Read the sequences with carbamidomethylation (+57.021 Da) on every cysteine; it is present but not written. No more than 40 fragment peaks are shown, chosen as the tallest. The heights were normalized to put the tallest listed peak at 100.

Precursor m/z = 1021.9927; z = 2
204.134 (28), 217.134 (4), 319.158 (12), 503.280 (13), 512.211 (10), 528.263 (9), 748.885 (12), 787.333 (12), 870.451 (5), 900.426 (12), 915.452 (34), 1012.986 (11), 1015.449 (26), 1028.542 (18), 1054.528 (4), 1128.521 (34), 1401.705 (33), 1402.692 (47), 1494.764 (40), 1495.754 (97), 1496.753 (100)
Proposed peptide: ATSDHGFAIDLPWELADGK (prob. 90%)
Monoisotopic mass: 2041.9745 Da
Intensity explained: 37%
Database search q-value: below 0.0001
Source protein: Glycosyl transferase, group 2 family protein (PP_1792, Q88LY4)
Organism: Pseudomonas putida
Observed mass: 2041.971 Da
Stretches of unproven order: A1-H5, G6-A8, P12-E14, L15-A16, G18-K19
Peak identities:
204.134: y2
319.158: y3
503.280: y5
512.211: b5
787.333: b8
900.426: b9
915.452: y8
1012.986: p-H2O++
1015.449: b10
1028.542: y9
1128.521: b11

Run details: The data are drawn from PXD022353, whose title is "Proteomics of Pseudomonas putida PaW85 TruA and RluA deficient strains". Organism of origin: Pseudomonas putida KT2440. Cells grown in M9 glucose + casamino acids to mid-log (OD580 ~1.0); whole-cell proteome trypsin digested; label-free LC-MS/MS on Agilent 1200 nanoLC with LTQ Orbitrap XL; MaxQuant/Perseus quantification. Sample details: strain: PaW85 (KT2440 isogenic); material: whole cells; genotype: wild type; medium: M9 glucose + casamino acids; time: mid-log phase. Enzymatic digestion was performed using trypsin. The data come from LTQ Orbitrap XL.